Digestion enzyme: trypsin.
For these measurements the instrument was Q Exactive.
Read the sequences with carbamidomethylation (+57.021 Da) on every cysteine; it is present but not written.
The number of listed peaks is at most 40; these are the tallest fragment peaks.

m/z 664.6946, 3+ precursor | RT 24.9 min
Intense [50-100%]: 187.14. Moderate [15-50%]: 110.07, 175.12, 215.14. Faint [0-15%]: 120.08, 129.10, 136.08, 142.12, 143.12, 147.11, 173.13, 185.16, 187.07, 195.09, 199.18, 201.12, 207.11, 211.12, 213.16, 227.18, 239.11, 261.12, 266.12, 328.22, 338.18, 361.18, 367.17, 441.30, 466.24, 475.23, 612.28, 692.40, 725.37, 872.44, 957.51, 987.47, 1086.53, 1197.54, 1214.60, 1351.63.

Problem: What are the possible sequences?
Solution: TILLVTHQVDFLHNVDQ (0.90)

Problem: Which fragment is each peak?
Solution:
H immonium 110.07
F immonium 120.08
a2 187.14
internal-IL-CO 199.18
internal-TH-CO 211.12
internal-LV 213.16
b2 215.14
internal-IL 227.18
internal-TH 239.11
b3 328.22
internal-THQ 367.17
b4 441.30
y4 475.23
y5 612.28
y6 725.37
y7 872.44
y8 987.47
y9 1086.53
y10-NH3 1197.54
y10 1214.60
y11 1351.63

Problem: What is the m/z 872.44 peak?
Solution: Identity of m/z 872.44: y7 - the last 7 residues (FLHNVDQ), charge 1+.